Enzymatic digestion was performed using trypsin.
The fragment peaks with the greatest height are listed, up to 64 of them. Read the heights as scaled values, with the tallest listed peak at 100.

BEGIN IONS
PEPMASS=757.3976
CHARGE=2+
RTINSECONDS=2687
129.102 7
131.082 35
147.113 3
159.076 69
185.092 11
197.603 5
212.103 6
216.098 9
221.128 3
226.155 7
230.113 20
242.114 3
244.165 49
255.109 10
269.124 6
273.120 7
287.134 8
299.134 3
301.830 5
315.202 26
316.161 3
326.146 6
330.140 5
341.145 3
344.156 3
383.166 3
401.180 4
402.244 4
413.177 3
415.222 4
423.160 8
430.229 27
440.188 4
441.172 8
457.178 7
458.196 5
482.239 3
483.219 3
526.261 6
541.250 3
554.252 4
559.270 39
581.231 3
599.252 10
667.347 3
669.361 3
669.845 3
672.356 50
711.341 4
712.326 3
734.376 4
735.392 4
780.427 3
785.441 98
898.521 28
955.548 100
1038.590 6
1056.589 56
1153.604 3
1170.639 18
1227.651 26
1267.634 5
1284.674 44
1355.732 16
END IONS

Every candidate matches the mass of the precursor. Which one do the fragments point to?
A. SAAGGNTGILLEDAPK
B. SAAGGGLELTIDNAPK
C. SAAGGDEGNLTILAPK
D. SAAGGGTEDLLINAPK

A
How many b and y ions match? 18 for A, 12 for B, 11 for C and 12 for D.

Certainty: almost certain, 99%
What each peak is: 129.102 -> y1-H2O, 131.082 -> a2, 147.113 -> y1, 159.076 -> b2, 212.103 -> b3-H2O, 216.098 -> internal-NT, 226.155 -> y2-H2O, 230.113 -> b3, 244.165 -> y2, 255.109 -> internal-GNT-H2O, 269.124 -> b4-H2O, 273.120 -> internal-GNT, 287.134 -> b4, 315.202 -> y3, 316.161 -> a5, 326.146 -> b5-H2O, 330.140 -> internal-GGNT, 344.156 -> b5, 430.229 -> y4, 440.188 -> b6-H2O, 441.172 -> b6-NH3, 458.196 -> b6, 559.270 -> y5, 669.361 -> y14-H2O++, 669.845 -> y14-NH3++, 672.356 -> y6, 711.341 -> b9-H2O, 712.326 -> b9-NH3, 785.441 -> y7, 898.521 -> y8, 955.548 -> y9, 1038.590 -> y10-H2O, 1056.589 -> y10, 1153.604 -> y11-NH3, 1170.639 -> y11, 1227.651 -> y12, 1284.674 -> y13